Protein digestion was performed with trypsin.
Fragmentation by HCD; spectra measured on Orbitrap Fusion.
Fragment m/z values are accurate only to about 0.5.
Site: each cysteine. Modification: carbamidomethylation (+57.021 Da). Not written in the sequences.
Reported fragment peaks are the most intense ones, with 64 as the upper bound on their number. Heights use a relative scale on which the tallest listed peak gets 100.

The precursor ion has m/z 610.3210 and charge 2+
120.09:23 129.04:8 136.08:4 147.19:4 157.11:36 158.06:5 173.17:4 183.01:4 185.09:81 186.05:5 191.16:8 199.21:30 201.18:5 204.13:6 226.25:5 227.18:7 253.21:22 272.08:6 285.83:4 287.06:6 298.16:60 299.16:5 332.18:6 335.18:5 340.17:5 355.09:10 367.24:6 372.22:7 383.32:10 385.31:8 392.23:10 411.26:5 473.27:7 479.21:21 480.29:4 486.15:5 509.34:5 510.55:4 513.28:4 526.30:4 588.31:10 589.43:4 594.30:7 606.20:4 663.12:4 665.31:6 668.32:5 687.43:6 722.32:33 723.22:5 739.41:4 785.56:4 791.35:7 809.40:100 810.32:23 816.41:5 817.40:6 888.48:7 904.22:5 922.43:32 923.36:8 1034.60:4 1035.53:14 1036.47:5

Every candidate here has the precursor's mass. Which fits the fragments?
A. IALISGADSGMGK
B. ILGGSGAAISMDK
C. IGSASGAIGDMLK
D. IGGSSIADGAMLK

A
In terms of matched b and y ions, the counts are 14 for A, 4 for B, 2 for C and 1 for D.

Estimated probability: 99%
Fragment annotation: {"147.19": "y(1)", "204.13": "y(2)", "335.18": "y(3)", "392.23": "y(4)", "479.21": "y(5)", "594.30": "y(6)", "665.31": "y(7)", "722.32": "y(8)", "809.40": "y(9)", "922.43": "y(10)", "1035.53": "y(11)", "185.09": "b(2)", "298.16": "b(3)", "411.26": "b(4)", "129.04": "y(1)-H2O", "791.35": "y(9)-H2O", "157.11": "a(2)", "383.32": "a(4)", "723.22": "y(8) iso1", "810.32": "y(9) iso1", "923.36": "y(10) iso1", "1036.47": "y(11) iso1"}